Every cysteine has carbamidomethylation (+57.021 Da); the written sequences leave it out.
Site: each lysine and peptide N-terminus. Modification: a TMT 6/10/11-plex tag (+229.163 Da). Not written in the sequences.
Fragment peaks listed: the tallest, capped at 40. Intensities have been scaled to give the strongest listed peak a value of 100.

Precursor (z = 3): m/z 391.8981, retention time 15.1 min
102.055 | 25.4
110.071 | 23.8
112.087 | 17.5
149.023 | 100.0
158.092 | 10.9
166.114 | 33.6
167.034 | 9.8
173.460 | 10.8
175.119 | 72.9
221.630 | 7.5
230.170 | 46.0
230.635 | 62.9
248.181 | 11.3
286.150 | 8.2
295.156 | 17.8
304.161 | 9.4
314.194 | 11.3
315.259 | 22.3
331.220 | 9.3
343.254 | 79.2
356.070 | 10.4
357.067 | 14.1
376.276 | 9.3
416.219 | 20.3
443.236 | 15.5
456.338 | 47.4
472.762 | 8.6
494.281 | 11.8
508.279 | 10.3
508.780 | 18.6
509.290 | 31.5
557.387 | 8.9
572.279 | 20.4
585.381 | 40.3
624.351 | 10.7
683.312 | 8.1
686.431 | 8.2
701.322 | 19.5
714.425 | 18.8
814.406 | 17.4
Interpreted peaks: imm E (102.055) | imm R-NH3 (112.087) | y(1)-NH3 (158.092) | y(2)++ (166.114) | y(1) (175.119) | y(3)-H2O++ (221.630) | whole tag (230.170) | y(3)++ (230.635) | y(4)-H2O++ (286.150) | y(4)++ (295.156) | y(2)-NH3 (314.194) | a(1) (315.259) | y(2) (331.220) | b(1) (343.254) | y(6)++ (416.219) | y(3)-NH3 (443.236) | b(2) (456.338) | a(3) (557.387) | y(4)-NH3 (572.279) | b(3) (585.381) | a(4) (686.431) | y(5)-NH3 (701.322) | b(4) (714.425) | y(6)-NH3 (814.406)
Proposed peptide: LLEEERR (0.99)
Calculated mass: 1172.6716 Da
Mass error: +0.7 ppm
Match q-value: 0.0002
Precursor neutral mass: 1172.672 Da

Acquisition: The sample was taken from Homo sapiens. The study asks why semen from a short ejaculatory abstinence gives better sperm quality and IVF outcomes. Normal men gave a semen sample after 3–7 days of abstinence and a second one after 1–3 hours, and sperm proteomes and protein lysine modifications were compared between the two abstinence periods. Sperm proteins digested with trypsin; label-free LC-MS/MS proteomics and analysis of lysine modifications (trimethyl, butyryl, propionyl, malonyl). Proteins were cut into peptides with trypsin. These are HCD spectra acquired on Orbitrap Fusion.